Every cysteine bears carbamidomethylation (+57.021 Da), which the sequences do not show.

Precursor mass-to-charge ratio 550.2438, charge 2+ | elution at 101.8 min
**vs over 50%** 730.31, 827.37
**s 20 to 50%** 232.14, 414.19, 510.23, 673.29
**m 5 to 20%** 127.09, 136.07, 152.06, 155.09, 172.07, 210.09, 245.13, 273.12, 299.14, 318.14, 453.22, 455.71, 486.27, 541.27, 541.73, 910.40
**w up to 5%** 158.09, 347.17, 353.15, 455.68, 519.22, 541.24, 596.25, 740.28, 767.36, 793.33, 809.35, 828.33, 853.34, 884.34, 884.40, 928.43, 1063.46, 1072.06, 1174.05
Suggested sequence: GNTPGYYDGR
Chance of being right: 99%
Mods: none
Explained intensity: 78%
Backbone bonds with an ion: 7 of 9
Termini: one end was not made by the enzyme
Stretches of unproven order: G1-N2, G9-R10
Ions assigned: 136.07 -> Y immonium, 158.09 -> y1-NH3, 172.07 -> b2, 232.14 -> y2, 245.13 -> a3, 273.12 -> b3, 347.17 -> y3, 353.15 -> b4-NH3, 414.19 -> y7++, 455.71 -> y8-H2O++, 510.23 -> y4, 541.24 -> parent-H2O++, 541.73 -> parent-NH3++, 673.29 -> y5, 730.31 -> y6, 809.35 -> y7-H2O, 827.37 -> y7, 910.40 -> y8-H2O, 928.43 -> y8

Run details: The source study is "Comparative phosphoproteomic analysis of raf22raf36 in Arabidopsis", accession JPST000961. Source species: Arabidopsis thaliana. Enzymatic digestion was performed using trypsin. Instrument = TripleTOF 5600.